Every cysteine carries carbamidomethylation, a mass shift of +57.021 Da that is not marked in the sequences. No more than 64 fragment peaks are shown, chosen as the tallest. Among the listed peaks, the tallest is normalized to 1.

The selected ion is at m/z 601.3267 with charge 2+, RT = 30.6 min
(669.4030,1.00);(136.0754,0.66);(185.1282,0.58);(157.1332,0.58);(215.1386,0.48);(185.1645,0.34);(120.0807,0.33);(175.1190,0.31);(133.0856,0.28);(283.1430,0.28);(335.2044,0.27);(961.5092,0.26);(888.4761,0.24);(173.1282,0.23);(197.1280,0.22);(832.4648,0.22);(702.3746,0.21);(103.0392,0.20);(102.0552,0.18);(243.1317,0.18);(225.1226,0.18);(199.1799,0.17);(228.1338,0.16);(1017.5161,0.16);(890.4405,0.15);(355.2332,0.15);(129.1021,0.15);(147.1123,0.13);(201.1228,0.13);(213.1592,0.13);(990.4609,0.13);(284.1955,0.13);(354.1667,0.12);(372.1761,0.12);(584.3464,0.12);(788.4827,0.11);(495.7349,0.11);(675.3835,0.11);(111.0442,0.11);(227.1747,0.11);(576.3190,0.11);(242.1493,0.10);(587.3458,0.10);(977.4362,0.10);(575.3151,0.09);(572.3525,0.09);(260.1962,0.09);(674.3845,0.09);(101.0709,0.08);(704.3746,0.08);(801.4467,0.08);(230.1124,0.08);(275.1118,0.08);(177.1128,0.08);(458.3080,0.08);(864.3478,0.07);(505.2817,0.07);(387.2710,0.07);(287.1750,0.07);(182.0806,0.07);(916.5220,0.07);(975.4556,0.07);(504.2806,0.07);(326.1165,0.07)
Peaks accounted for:
y1	175.1190
y3	387.2710
y4	458.3080
y5	587.3458
y6	702.3746
y7	801.4467
y8	888.4761
y9	1017.5161
b2	185.1282
a2	157.1332
immonium E	102.0552
Sequences that fit: {"ALESVDEALVR": "confident"}
Formula: C51H88N14O19
Calculated monoisotopic mass: 1200.6350 Da
Neutral mass: 1200.639 Da
Looks chimeric with: LAVQLVAGGSGVK, charge 2, m/z 599.86; its peaks: y1 147.1123, b3 284.1955, y6 504.2806, y7 575.3151, y8 674.3845

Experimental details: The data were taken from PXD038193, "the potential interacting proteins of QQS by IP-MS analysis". Source species: Arabidopsis thaliana. Cleavage enzyme: trypsin. MS instrument: LTQ | fragmentation: HCD.